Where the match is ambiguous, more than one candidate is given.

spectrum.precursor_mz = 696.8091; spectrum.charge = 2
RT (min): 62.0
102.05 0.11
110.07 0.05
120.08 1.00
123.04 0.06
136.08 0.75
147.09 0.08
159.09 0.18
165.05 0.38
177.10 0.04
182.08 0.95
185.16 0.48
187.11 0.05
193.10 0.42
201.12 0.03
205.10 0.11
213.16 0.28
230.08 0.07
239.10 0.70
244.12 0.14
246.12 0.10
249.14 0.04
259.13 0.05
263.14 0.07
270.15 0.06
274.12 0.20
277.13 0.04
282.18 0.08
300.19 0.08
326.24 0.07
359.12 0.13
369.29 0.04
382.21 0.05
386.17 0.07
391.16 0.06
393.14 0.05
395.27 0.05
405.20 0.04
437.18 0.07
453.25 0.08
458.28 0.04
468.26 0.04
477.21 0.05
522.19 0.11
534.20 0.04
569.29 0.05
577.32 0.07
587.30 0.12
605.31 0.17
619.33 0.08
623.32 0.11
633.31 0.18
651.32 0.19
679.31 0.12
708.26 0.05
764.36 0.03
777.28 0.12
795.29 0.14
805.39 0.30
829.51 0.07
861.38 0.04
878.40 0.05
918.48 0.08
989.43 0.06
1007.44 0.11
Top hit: LVSWYDNEFGY
Confidence in the match: near certain, 99%
Modified residues: none; Elemental formula: C67H85N13O20; Mass error: +0.2 ppm; Bonds covered: 7 of 10; Cleavage: one end was not made by the enzyme
Peak labels:
182.08 y1
239.10 y2
386.17 y3
213.16 b2
300.19 b3
764.36 b6
878.40 b7
1007.44 b8
282.18 b3-H2O
468.26 b4-H2O
861.38 b7-NH3
989.43 b8-H2O
185.16 a2
177.10 internal-FG-CO
205.10 internal-FG
230.08 internal-DN
246.12 internal-SW-CO
274.12 internal-SW
359.12 internal-DNE
391.16 internal-NEF
393.14 internal-YDN
437.18 internal-SWY
522.19 internal-YDNE
102.05 E immonium
120.08 F immonium
136.08 Y immonium
159.09 W immonium

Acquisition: Enzyme used for proteolysis: trypsin.